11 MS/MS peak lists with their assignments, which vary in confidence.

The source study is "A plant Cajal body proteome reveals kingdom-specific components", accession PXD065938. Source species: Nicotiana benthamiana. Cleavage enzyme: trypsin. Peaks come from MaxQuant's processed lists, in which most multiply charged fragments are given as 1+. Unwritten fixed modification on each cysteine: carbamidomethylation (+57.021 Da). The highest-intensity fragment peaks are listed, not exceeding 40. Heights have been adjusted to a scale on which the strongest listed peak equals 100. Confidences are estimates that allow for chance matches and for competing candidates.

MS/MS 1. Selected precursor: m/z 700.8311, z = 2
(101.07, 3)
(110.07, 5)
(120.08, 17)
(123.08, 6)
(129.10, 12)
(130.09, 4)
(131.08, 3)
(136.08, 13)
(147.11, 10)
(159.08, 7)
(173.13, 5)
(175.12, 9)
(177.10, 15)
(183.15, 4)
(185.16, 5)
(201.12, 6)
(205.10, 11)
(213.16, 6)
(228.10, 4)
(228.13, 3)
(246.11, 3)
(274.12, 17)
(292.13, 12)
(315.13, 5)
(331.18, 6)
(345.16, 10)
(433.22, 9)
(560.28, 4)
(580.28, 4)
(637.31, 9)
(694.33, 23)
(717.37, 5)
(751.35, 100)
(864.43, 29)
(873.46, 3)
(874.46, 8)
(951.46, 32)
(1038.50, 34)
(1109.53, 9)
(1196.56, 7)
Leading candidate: unassigned
Measured neutral mass: 1399.648 Da

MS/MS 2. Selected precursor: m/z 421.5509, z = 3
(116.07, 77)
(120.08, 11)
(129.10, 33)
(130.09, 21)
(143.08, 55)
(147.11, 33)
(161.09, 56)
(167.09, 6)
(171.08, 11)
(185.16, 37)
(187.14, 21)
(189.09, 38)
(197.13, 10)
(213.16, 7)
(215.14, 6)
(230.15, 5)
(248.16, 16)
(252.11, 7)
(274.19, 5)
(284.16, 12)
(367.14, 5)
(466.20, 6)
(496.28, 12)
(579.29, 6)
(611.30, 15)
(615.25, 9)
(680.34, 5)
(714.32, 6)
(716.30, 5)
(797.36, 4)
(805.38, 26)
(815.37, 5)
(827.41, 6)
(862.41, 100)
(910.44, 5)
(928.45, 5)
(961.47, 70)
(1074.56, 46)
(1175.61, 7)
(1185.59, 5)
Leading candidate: unidentified
Measured neutral mass: 1261.631 Da

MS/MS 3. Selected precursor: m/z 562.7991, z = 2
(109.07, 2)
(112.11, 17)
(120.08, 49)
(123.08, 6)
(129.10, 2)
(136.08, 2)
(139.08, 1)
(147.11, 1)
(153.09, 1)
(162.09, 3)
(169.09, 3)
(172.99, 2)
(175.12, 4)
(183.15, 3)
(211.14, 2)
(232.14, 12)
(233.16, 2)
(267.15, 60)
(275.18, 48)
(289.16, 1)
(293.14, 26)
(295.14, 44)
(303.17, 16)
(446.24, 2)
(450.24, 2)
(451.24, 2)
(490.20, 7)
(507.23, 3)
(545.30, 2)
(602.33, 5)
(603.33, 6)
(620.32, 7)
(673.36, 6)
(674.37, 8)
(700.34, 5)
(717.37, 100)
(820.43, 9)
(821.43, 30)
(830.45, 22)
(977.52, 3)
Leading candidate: no peptide assigned
Measured neutral mass: 1123.584 Da

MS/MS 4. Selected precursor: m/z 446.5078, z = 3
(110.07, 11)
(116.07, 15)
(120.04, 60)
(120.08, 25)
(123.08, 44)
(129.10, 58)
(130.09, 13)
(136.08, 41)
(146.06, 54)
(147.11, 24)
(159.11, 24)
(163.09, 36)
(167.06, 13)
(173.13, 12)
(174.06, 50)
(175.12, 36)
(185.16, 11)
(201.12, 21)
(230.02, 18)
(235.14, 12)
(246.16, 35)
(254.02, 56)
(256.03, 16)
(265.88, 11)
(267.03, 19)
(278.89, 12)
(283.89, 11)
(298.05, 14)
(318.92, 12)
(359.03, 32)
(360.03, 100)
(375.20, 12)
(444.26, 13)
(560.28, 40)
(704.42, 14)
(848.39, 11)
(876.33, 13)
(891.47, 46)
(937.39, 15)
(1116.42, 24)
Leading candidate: no confident match
Measured neutral mass: 1336.502 Da

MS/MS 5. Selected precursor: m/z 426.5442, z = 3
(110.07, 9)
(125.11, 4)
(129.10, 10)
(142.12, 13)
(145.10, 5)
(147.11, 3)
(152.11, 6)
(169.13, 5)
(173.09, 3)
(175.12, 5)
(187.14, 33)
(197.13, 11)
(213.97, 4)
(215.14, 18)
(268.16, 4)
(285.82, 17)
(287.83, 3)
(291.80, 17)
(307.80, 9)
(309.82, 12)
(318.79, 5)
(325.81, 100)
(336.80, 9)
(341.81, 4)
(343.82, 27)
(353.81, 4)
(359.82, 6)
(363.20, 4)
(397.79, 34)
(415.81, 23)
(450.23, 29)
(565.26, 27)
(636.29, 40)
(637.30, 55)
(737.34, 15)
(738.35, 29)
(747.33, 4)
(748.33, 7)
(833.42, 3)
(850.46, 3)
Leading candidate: unassigned
Measured neutral mass: 1276.611 Da

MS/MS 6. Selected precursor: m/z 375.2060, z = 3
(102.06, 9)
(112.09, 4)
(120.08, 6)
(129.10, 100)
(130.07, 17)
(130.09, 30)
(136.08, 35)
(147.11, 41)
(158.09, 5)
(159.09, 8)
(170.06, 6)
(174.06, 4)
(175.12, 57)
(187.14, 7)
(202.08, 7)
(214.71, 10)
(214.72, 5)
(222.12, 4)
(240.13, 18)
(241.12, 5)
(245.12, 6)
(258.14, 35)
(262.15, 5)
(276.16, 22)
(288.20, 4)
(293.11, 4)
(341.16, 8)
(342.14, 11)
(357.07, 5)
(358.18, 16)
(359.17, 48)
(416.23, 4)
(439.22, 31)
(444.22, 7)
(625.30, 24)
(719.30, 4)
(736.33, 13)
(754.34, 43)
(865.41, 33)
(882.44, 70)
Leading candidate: not identified
Measured neutral mass: 1122.596 Da

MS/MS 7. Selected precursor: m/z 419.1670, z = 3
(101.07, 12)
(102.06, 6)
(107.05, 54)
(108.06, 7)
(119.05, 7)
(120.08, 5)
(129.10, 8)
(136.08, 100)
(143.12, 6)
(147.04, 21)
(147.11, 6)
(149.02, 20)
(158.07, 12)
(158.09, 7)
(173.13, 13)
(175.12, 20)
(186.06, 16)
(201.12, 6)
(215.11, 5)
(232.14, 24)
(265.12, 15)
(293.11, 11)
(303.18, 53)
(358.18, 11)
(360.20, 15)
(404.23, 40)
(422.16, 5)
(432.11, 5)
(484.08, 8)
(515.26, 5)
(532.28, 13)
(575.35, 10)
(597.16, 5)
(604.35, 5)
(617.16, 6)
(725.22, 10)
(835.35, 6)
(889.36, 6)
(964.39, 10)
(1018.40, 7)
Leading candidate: unidentified
Measured neutral mass: 1254.479 Da

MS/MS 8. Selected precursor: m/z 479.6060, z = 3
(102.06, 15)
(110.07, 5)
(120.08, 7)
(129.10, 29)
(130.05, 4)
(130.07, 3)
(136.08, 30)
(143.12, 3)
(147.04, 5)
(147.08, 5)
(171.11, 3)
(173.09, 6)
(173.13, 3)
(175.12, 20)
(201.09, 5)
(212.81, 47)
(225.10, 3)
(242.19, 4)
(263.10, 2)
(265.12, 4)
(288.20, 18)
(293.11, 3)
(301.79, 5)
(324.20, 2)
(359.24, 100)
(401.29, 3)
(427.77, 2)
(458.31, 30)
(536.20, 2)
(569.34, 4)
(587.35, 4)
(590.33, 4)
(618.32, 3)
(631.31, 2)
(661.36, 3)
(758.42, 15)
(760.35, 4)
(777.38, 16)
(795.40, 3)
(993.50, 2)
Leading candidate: not identified
Measured neutral mass: 1435.796 Da

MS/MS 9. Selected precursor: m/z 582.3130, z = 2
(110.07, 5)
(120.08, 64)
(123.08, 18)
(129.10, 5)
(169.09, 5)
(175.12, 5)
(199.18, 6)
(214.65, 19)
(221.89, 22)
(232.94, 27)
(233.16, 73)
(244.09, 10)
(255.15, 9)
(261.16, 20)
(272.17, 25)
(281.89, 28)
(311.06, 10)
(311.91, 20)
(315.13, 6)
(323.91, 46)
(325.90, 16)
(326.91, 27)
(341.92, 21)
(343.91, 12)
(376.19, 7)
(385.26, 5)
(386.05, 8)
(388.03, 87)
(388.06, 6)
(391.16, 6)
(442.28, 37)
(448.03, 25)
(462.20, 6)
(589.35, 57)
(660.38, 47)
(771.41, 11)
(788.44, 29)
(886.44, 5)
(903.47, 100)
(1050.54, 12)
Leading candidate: IFDQISERR, fair, 80%
Measured neutral mass: 1162.611 Da
Fragment ions:
imm. F	120.08
y1	175.12
a2	233.16
b2	261.16
b3	376.19
int(FDQ)	391.16
y5	660.38
y6-NH3	771.41
y6	788.44
y7-NH3	886.44
y7	903.47
y8	1050.54

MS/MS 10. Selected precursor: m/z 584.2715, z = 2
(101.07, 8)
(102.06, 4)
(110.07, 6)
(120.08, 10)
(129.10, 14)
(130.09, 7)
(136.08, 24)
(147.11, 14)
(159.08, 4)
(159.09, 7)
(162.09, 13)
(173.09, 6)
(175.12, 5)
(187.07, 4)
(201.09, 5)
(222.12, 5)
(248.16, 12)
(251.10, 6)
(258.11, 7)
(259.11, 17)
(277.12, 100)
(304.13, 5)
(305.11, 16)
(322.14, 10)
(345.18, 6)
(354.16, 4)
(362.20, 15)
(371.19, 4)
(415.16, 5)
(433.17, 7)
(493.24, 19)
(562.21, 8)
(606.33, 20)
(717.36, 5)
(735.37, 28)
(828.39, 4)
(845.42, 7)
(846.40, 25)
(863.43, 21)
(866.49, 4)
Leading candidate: not identified
Measured neutral mass: 1166.528 Da

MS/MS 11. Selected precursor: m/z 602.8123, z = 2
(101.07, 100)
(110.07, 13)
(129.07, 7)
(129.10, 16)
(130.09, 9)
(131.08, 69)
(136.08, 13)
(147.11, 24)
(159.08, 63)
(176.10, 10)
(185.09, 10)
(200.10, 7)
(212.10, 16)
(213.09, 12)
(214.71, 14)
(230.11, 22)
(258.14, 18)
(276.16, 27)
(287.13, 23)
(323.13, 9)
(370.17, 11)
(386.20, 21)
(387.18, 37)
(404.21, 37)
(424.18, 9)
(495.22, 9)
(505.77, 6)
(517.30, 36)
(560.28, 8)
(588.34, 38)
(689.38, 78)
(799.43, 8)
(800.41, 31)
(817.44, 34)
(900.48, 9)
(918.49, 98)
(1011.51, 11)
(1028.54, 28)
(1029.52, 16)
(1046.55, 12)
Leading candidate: SAQIQTATQEK, good, 85%
Cleavages seen: 5 of 10
Measured neutral mass: 1203.610 Da
Fragment ions:
imm. Q	101.07
y1-H2O	129.10
y1-NH3	130.09
a2	131.08
y1	147.11
b2	159.08
int(AQ)	200.10
int(QT-H2O)	212.10
int(QT)	230.11
y2-H2O	258.14
y2	276.16
b3	287.13
y3-H2O	386.20
y3-NH3	387.18
y3	404.21
y8-H2O	900.48
y8	918.49
y9-H2O	1028.54
y9-NH3	1029.52
y9	1046.55